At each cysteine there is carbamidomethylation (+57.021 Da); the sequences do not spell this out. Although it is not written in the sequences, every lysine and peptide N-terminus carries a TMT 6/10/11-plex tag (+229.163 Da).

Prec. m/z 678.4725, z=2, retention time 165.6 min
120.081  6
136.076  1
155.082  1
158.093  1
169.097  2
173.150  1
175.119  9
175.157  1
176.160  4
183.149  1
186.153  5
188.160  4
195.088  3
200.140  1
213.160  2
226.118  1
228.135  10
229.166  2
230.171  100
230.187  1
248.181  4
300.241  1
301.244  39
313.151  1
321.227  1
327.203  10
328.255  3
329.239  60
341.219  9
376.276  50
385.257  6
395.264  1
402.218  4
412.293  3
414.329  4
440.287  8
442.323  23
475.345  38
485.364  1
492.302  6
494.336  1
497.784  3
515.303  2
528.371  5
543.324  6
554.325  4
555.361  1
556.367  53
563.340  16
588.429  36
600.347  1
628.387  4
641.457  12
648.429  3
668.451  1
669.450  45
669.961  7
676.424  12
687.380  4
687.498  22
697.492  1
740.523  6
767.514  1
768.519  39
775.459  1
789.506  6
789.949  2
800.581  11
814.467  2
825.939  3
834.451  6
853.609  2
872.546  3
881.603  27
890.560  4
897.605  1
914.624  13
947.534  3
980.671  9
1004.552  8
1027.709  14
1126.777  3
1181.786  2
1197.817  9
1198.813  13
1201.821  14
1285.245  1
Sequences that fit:
  VLNLVIVK: 99%
Modified residues: only the fixed ones; Precursor error: -1.0 ppm; Matched intensity: 75%; Protein: Small ribosomal subunit protein eS6 (RPS6, P62753); Protein's organism: Homo sapiens; Precursor neutral mass: 1354.930 Da; Residues whose order the peaks leave open: none
Fragment assignments: int. LN-28 (200.140), int. LV (213.160), int. LN (228.135), intact tag (230.171), a1 (301.244), int. NLV (327.203), b1 (329.239), int. LNL (341.219), y1 (376.276), a2 (414.329), int. LNLV (440.287), b2 (442.323), y2 (475.345), a3 (528.371), b3 (556.367), y3 (588.429), a4 (641.457), b4 (669.450), precursor-17(2+) (669.961), y4 (687.498), a5 (740.523), b5 (768.519), y5 (800.581), a6 (853.609), b6 (881.603), y6-17 (897.605), y6 (914.624), b7 (980.671), y7 (1027.709)

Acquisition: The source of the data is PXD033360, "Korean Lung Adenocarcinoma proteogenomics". This sample is of Homo sapiens origin. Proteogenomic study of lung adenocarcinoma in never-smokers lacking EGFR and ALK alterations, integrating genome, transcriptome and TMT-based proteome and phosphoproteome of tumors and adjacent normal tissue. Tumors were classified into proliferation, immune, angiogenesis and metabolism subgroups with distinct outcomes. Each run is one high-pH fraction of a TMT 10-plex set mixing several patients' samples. Digestion enzyme: trypsin. Data were collected with HCD fragmentation on Q Exactive.